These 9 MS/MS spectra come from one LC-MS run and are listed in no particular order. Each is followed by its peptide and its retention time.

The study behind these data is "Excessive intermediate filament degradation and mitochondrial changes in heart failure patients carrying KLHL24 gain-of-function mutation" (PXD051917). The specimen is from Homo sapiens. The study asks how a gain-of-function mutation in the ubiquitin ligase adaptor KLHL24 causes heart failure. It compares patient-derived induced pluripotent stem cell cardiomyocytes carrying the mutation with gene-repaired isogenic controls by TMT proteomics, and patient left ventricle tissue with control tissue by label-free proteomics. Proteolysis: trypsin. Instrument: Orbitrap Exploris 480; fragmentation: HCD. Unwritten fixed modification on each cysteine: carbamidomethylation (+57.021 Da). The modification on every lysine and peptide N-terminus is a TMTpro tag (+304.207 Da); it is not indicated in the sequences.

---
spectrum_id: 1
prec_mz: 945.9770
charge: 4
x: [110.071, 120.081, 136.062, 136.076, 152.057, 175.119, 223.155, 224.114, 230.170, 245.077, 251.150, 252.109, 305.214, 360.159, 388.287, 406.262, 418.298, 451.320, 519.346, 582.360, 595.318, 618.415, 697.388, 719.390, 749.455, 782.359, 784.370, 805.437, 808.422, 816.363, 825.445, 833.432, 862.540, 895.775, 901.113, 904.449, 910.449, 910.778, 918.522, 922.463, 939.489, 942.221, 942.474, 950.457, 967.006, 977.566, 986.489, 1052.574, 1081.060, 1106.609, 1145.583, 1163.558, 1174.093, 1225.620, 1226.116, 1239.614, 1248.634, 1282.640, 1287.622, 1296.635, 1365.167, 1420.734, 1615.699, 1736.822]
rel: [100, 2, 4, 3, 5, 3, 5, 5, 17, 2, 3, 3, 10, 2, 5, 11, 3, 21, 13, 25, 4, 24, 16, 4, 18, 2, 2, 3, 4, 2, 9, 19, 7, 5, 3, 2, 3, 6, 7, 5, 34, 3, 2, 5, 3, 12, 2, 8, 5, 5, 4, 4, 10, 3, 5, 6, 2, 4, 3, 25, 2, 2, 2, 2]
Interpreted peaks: {"451.32": "y1+", "582.36": "y2+", "697.39": "y3+", "825.45": "y4+", "939.49": "y5+", "1052.57": "y6+", "595.32": "y7++", "406.26": "b1+", "519.35": "b2+", "618.42": "b3+", "749.46": "b4+", "862.54": "b5+", "977.57": "b6+", "1106.61": "b7+", "1420.73": "b10+", "967.01": "b14++", "1081.06": "b16++", "1145.58": "b17++", "1174.09": "b18++", "1239.61": "b19++", "1296.64": "b20++", "1365.17": "b21++", "910.45": "b21+++", "808.42": "y4-NH3+", "922.46": "y5-NH3+", "1287.62": "b20-H2O++", "223.16": "int HI-CO", "224.11": "int NH-CO", "245.08": "int DE", "251.15": "int HI", "252.11": "int NH", "360.16": "int MLD", "110.07": "Imm-H", "305.21": "whole tag", "910.78": "b21+++ 13C"}
Rank 1: TLVMLDEQGEQLDRVEEGMNHINQDMK
ID confidence: secure, 99%
Elution time: 113.0 minutes

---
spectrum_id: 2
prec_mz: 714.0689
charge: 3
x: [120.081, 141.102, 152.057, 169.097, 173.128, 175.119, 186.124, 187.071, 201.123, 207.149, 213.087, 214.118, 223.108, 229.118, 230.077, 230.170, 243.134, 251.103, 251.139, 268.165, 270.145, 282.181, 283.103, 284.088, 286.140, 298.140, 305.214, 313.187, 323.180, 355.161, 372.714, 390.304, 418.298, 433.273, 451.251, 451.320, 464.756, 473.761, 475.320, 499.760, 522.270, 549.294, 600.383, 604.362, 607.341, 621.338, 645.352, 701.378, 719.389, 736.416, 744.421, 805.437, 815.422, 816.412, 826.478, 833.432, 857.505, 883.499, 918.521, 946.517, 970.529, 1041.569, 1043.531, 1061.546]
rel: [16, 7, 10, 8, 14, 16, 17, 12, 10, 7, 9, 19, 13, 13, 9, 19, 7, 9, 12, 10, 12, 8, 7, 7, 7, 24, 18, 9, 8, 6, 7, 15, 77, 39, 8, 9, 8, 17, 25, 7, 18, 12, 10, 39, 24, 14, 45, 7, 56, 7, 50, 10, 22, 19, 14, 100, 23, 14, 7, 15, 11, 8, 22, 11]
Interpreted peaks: {"175.12": "y1+", "600.38": "y5+", "826.48": "y7+", "883.50": "y8+", "970.53": "y9+", "1041.57": "y10+", "433.27": "b1+", "645.35": "b3+", "744.42": "b4+", "857.51": "b5+", "298.14": "int PEA", "313.19": "int AIQ", "355.16": "int GPEA", "305.21": "whole tag"}
Rank 1: QPDVILEASGPEAIQIR
ID confidence: secure, 99%
Elution time: 105.4 minutes

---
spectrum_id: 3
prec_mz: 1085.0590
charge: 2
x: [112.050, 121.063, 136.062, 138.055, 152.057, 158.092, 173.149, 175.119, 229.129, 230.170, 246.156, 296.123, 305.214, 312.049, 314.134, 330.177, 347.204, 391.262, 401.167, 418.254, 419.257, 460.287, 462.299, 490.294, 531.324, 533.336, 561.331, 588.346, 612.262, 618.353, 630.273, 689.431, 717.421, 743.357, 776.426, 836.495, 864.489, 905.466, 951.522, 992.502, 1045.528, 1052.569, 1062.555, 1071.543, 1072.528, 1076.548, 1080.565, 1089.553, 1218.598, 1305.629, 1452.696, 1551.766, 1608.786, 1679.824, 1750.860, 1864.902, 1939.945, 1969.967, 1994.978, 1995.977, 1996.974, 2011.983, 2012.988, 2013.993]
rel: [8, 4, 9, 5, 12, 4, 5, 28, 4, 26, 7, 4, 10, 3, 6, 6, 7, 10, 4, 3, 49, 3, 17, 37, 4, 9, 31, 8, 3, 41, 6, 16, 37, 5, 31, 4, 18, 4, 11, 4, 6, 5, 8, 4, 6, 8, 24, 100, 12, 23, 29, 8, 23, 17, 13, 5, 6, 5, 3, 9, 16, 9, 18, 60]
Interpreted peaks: {"175.12": "y1+", "246.16": "y2+", "347.20": "y3+", "460.29": "y4+", "531.32": "y5+", "588.35": "y6+", "776.43": "y8+", "905.47": "y9+", "992.50": "y10+", "1089.55": "y11+", "1218.60": "y12+", "1305.63": "y13+", "1452.70": "y14+", "1551.77": "y15+", "1608.79": "y16+", "1679.82": "y17+", "1750.86": "y18+", "419.26": "b1+", "490.29": "b2+", "561.33": "b3+", "618.35": "b4+", "717.42": "b5+", "864.49": "b6+", "951.52": "b7+", "1080.57": "b8+", "158.09": "y1-NH3+", "229.13": "y2-NH3+", "330.18": "y3-NH3+", "1071.54": "y11-H2O+", "1072.53": "y11-NH3+", "1062.56": "b8-H2O+", "391.26": "a1+", "462.30": "a2+", "533.34": "a3+", "689.43": "a5+", "836.50": "a6+", "1052.57": "a8+", "1076.55": "parent-NH3++", "296.12": "int SEP-H2O", "314.13": "int SEP", "401.17": "int SEPS", "305.21": "whole tag"}
Rank 1: NAAGVFSEPSESTGAITAR
ID confidence: secure, 99%
Elution time: 85.1 minutes

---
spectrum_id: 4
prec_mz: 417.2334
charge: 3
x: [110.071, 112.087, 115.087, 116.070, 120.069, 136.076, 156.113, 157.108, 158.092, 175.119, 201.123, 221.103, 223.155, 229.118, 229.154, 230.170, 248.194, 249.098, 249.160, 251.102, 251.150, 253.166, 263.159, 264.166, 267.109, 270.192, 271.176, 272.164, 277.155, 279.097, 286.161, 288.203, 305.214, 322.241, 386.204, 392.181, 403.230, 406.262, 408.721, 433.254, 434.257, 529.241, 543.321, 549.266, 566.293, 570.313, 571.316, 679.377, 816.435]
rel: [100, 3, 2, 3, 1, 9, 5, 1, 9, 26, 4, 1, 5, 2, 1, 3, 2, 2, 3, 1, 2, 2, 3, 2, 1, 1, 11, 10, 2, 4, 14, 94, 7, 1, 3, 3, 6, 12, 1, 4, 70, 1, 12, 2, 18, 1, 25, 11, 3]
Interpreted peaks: {"175.12": "y1+", "288.20": "y2+", "403.23": "y3+", "566.29": "y4+", "679.38": "y5+", "816.44": "y6+", "408.72": "y6++", "434.26": "b1+", "571.32": "b2+", "286.16": "b2++", "157.11": "y1-H2O+", "158.09": "y1-NH3+", "270.19": "y2-H2O+", "271.18": "y2-NH3+", "386.20": "y3-NH3+", "549.27": "y4-NH3+", "277.16": "b2-H2O++", "406.26": "a1+", "543.32": "a2+", "201.12": "int DL-CO", "223.16": "int HI-CO", "229.12": "int DL", "251.10": "int YD-CO", "251.15": "int HI", "279.10": "int YD", "392.18": "int IYD", "529.24": "int HIYD", "110.07": "Imm-H", "112.09": "Imm-R-NH3", "136.08": "Imm-Y", "305.21": "whole tag"}
Rank 1: EHIYDLR
ID confidence: secure, 99%
Elution time: 66.5 minutes

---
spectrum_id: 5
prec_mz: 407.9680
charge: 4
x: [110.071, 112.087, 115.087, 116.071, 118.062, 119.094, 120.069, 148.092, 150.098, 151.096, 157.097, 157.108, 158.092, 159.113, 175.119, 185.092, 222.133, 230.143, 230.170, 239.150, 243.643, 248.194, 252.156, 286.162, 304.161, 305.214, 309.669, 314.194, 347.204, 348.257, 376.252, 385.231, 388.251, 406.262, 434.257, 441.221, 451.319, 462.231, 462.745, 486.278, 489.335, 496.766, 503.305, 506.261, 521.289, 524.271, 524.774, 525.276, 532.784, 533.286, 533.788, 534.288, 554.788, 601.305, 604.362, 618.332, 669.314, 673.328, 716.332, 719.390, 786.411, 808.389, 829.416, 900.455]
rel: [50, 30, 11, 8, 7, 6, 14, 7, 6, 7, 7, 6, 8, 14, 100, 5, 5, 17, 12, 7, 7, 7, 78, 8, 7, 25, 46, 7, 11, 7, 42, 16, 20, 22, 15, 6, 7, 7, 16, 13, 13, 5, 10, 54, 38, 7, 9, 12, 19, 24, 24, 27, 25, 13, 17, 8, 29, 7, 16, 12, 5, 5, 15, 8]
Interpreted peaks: {"175.12": "y1+", "304.16": "y2+", "441.22": "y3+", "669.31": "y5+", "462.75": "y7++", "506.26": "y8++", "554.79": "y9++", "406.26": "b1+", "521.29": "b2+", "157.11": "y1-H2O+", "158.09": "y1-NH3+", "808.39": "y6-NH3+", "110.07": "Imm-H", "112.09": "Imm-R-NH3", "305.21": "whole tag"}
Rank 1: TDPSVRPMHER
ID confidence: secure, 99%
Elution time: 45.8 minutes

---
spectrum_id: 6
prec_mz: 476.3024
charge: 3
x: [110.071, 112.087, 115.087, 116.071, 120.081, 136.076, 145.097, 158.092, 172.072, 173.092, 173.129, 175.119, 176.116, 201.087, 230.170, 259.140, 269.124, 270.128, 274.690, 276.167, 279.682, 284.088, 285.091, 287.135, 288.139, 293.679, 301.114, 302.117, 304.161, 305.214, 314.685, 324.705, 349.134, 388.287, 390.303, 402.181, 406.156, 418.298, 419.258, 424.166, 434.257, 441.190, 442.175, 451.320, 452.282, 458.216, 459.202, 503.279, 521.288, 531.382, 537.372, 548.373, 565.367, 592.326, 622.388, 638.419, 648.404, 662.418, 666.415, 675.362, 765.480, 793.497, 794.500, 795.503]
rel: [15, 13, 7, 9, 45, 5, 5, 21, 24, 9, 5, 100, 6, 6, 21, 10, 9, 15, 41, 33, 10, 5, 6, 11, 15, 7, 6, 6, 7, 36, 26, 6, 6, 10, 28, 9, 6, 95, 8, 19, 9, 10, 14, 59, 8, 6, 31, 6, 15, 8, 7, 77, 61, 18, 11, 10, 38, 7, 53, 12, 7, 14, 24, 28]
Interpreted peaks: {"451.32": "y1+", "548.37": "y2+", "274.69": "y2++", "662.42": "y3+", "418.30": "b1+", "565.37": "b2+", "666.42": "b3+", "765.48": "b4+", "648.40": "b3-H2O+", "390.30": "a1+", "537.37": "a2+", "638.42": "a3+", "120.08": "Imm-F", "305.21": "whole tag"}
Rank 1: IFTVNPK
ID confidence: secure, 98%
Elution time: 96.7 minutes

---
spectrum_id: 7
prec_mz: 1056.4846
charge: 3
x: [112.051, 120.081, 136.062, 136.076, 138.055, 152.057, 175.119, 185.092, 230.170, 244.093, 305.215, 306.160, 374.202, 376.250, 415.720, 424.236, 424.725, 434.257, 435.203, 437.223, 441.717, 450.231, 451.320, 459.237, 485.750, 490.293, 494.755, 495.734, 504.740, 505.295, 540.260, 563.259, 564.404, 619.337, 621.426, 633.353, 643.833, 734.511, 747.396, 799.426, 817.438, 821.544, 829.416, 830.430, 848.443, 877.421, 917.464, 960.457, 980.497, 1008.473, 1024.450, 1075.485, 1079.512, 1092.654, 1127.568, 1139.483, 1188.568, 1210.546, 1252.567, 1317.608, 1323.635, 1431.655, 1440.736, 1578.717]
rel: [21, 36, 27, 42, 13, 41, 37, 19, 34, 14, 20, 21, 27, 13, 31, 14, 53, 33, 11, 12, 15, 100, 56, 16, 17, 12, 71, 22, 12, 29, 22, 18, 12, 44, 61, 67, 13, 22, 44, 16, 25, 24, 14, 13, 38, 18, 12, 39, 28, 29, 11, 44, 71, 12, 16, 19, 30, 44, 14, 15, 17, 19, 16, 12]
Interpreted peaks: {"175.12": "y1+", "306.16": "y2+", "435.20": "y3+", "563.26": "y4+", "877.42": "y7+", "1024.45": "y8+", "1139.48": "y9+", "1252.57": "y10+", "434.26": "b1+", "505.30": "b2+", "633.35": "b3+", "747.40": "b4+", "848.44": "b5+", "1008.47": "b6+", "1079.51": "b7+", "1210.55": "b8+", "1323.64": "b9+", "960.46": "y8-CH4SO+", "1075.49": "y9-CH4SO+", "1188.57": "y10-CH4SO+", "1317.61": "y11-CH4SO+", "1431.66": "y12-CH4SO+", "1578.72": "y13-CH4SO+", "830.43": "b5-H2O+", "120.08": "Imm-F", "305.22": "whole tag"}
Rank 1: EAQNTCAMLTTFNEIDM[+15.9949]SNIQEMR
ID confidence: secure, 99%
Elution time: 115.4 minutes

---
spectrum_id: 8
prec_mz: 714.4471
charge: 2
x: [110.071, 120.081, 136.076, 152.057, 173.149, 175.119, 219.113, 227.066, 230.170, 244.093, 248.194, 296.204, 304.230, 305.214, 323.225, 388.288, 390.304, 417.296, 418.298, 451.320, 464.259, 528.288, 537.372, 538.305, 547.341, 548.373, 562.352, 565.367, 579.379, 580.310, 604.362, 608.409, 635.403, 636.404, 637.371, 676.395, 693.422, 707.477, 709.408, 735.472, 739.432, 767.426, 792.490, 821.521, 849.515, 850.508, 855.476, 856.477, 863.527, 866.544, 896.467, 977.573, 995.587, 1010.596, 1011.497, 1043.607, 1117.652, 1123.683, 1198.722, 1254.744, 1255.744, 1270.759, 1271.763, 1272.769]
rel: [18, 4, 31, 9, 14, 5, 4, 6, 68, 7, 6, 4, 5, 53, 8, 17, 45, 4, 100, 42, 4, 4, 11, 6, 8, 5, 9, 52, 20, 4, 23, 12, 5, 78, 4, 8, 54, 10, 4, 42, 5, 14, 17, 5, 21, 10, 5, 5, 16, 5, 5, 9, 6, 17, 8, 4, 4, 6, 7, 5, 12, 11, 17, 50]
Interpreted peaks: {"451.32": "y1+", "579.38": "y2+", "693.42": "y3+", "792.49": "y4+", "863.53": "y5+", "1010.60": "y6+", "418.30": "b1+", "565.37": "b2+", "636.40": "b3+", "735.47": "b4+", "849.52": "b5+", "977.57": "b6+", "562.35": "y2-NH3+", "676.40": "y3-NH3+", "390.30": "a1+", "537.37": "a2+", "608.41": "a3+", "707.48": "a4+", "821.52": "a5+", "219.11": "int FA", "120.08": "Imm-F", "305.21": "whole tag"}
Rank 1: LFAVNQK
ID confidence: secure, 99%
Elution time: 93.4 minutes

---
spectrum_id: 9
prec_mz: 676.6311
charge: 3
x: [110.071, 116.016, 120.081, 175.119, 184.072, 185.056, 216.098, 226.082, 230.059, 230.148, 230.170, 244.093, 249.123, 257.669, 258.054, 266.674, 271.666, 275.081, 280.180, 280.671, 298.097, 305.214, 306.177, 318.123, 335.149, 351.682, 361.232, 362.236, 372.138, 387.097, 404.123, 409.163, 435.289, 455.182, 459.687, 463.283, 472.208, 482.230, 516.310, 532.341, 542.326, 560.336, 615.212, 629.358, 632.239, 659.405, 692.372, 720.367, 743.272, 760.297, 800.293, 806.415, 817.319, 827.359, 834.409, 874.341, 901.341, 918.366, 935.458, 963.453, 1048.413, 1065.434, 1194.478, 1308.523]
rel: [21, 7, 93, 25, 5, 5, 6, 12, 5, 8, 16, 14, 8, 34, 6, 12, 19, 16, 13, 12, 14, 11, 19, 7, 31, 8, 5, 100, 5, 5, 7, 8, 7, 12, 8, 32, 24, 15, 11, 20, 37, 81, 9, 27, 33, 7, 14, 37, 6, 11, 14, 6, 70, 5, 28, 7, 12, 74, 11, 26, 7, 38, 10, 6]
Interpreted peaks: {"175.12": "y1+", "335.15": "y2+", "472.21": "y3+", "632.24": "y4+", "760.30": "y5+", "817.32": "y6+", "409.16": "y6++", "918.37": "y7+", "459.69": "y7++", "1065.43": "y8+", "1194.48": "y9+", "1308.52": "y10+", "362.24": "b1+", "560.34": "b3+", "720.37": "b4+", "834.41": "b5+", "963.45": "b6+", "318.12": "y2-NH3+", "455.18": "y3-NH3+", "615.21": "y4-NH3+", "743.27": "y5-NH3+", "372.14": "y5-NH3++", "800.29": "y6-NH3+", "901.34": "y7-NH3+", "1048.41": "y8-NH3+", "542.33": "b3-H2O+", "532.34": "a3+", "692.37": "a4+", "806.42": "a5+", "935.46": "a6+", "216.10": "int NE-CO", "226.08": "int NE-H2O", "244.09": "int NE", "249.12": "int FT", "275.08": "int CN", "298.10": "int CH", "404.12": "int CNE", "110.07": "Imm-H", "120.08": "Imm-F", "305.21": "whole tag"}
Rank 1: GPTCNEFTGQCHCR
ID confidence: secure, 99%
Elution time: 55.4 minutes